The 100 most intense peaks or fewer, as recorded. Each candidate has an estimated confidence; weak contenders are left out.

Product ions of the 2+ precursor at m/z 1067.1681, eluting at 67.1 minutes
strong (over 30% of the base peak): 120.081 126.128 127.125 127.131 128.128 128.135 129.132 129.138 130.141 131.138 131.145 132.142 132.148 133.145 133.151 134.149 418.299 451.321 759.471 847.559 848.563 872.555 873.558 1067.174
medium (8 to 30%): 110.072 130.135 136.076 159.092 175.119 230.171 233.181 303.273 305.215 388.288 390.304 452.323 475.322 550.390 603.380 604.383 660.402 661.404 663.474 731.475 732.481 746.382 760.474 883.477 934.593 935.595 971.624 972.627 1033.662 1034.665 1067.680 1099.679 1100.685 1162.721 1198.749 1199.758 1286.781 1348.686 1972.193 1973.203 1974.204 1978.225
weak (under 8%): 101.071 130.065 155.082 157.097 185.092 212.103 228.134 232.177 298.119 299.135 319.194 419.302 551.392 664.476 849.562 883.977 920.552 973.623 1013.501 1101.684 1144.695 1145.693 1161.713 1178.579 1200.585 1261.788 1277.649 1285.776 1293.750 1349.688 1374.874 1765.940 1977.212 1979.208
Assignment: (tmtpro)-LGQGVLVQVSPSLVK(tmtpro) isolated at M+1
How sure: very likely, 90%
PTMs: a TMTpro tag on the N-terminus and a TMTpro tag on K15
Chemical formula: C85[13C]14H172N20[15N]4O26
Calculated mass: 2131.3226 Da
Intensity explained: 82%
Protein: Exosome complex component RRP4 (EXOSC2, Q13868)
Position in protein: 166-180
Precursor neutral mass: 2132.322 Da (M+1 peak)
Order not shown by the fragments: P11-S12
Identified fragments:
immonium Q: 101.07
tag reporter: 126.13
tag reporter: 127.13
tag reporter: 127.13
tag reporter: 128.13
tag reporter: 128.14
tag reporter: 129.13
tag reporter: 129.14
tag reporter: 130.14
tag reporter: 130.14
tag reporter: 131.14
tag reporter: 131.15
tag reporter: 132.14
tag reporter: 132.15
tag reporter: 133.15
tag reporter: 133.15
tag reporter: 134.15
internal GV: 157.10
internal SP: 185.09
internal VQ: 228.13
intact tag: 305.22
a1: 390.30
b1: 418.30
b1 iso1: 419.30
y1: 451.32
y1 iso1: 452.32
b2: 475.32
y2: 550.39
y2 iso1: 551.39
b3: 603.38
b3 iso1: 604.38
b4: 660.40
b4 iso1: 661.40
y3: 663.47
y3 iso1: 664.48
a5: 731.48
a5 iso1: 732.48
b5: 759.47
b5 iso1: 760.47
y5: 847.56
y5 iso1: 848.56
y5 iso2: 849.56
b6: 872.56
b6 iso1: 873.56
y6: 934.59
y6 iso1: 935.60
b7: 971.62
b7 iso1: 972.63
b7 iso2: 973.62
y7: 1033.66
y7 iso1: 1034.67
b8: 1099.68
b8 iso1: 1100.69
b8 iso2: 1101.68
y8-NH3: 1144.70
y8-NH3 iso1: 1145.69
y8: 1161.71
y8 iso1: 1162.72
b9: 1198.75
b9 iso1: 1199.76
b10: 1285.78
b10 iso1: 1286.78

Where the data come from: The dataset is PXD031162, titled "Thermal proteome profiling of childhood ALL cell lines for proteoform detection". Organism(s): Homo sapiens. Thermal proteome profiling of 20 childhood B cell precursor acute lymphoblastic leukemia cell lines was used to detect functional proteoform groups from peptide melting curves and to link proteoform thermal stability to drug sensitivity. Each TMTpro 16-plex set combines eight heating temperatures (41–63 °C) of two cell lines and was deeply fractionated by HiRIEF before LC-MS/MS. Sample conditions: material: cells; health: childhood B cell precursor acute lymphoblastic leukemia; extract: soluble protein after heat treatment; fraction: 55. enzyme=trypsin. MS/MS on Q Exactive HF, fragmentation by HCD.